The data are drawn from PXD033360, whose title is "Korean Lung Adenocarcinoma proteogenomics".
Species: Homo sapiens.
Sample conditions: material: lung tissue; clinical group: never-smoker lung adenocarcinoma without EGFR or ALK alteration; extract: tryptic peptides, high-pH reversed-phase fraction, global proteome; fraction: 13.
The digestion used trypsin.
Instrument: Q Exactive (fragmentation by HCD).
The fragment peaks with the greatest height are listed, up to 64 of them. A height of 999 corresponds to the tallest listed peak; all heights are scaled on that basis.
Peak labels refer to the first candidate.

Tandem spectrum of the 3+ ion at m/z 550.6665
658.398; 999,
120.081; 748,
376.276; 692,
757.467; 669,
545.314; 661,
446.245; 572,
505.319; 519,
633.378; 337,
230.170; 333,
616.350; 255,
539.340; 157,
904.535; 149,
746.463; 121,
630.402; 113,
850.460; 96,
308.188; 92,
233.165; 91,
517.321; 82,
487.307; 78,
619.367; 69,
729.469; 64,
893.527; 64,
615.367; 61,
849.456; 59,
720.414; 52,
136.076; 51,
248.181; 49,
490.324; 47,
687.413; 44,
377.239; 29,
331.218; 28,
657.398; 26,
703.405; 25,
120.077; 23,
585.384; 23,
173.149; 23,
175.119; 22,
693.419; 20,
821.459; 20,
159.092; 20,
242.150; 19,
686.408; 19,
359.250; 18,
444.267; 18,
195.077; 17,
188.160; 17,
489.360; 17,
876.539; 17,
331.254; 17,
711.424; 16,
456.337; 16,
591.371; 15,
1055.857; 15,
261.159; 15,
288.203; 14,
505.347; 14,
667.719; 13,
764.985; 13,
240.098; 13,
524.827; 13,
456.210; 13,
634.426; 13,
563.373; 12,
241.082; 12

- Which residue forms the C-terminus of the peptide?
  Lysine, symbol K.

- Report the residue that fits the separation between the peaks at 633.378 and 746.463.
  The gap is 113.085, which matches leucine or isoleucine (L/I), residue mass 113.084.

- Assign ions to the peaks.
  376.276 is y1; 505.319 is y2; 633.378 is y3; 746.463 is y4; 893.527 is y5; 331.218 is b1; 446.245 is b2; 545.314 is b3; 658.398 is b4; 757.467 is b5; 904.535 is b6; 359.250 is y1-NH3; 487.307 is y2-H2O; 615.367 is y3-H2O; 616.350 is y3-NH3; 308.188 is y3-H2O²⁺; 517.321 is a3; 630.402 is a4; 729.469 is a5; 876.539 is a6; 233.165 is int FL-CO; 242.150 is int LQ; 261.159 is int FL; 120.081 is immonium F; 230.170 is cleaved tag

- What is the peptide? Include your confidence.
  [TMT6plex]-TDVLVFLQEK[TMT6plex]
Conf.: 99%
Also possible: nothing close